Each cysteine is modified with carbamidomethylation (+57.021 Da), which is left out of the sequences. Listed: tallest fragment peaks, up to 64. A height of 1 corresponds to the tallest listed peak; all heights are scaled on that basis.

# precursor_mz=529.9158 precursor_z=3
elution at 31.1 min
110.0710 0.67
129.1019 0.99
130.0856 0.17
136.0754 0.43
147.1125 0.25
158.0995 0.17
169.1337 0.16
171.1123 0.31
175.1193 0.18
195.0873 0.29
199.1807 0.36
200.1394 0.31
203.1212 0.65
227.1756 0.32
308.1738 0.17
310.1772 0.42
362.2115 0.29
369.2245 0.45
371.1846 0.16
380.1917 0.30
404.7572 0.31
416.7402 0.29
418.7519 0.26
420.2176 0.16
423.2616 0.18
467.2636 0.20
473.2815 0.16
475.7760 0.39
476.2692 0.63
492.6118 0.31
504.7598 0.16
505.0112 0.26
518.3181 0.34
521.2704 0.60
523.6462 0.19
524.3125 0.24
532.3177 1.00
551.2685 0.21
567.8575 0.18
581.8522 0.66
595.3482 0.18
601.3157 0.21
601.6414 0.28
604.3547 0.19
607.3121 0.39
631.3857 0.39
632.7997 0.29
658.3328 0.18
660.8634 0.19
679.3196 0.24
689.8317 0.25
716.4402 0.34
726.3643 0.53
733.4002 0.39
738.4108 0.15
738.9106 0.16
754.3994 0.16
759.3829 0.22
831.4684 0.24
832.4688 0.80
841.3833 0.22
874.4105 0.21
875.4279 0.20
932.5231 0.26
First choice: MVEMQKDPMEPPR, probability 90%
Theoretical neutral mass: 1586.7255 Da | Precursor error: +0.0 ppm | Intensity explained: 11% | Cleavages seen: 5 of 12 | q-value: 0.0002 | Taxon: Homo sapiens | Measured neutral mass: 1586.726 Da | Order not fixed by the main ion series: M1-V2, E3-K6, P8-E10
Annotation:
mz,ion
175.1193,y1
203.1212,a2
369.2245,y3
679.3196,y11++
726.3643,y6
841.3833,y7

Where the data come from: The sample was taken from Homo sapiens. The study asks whether N-terminal cysteine proteins are acetylated by NatA or oxidised by the oxygen-sensing enzyme ADO. Here, FLAG-tagged JunB was immunoprecipitated from ADO knockout HAP1 cells treated with control siRNA or siRNA against NAA10 or NAA20, with two biological replicates each. The JunB N-terminal acetylation status was then determined by LC-MS/MS. Experimental condition: strain: HAP1; material: cells; genotype: ADO knockout, transfected with JUNB-FLAG plasmid; health: chronic myelogenous leukemia derived cell line; treatment: non-targeting control siRNA; dose: 25 nM siRNA; medium: IMDM; extract: JUNB-FLAG immunoprecipitation (Flag-Trap), Arg-C digest. Instrument: Orbitrap Eclipse; fragmentation: HCD.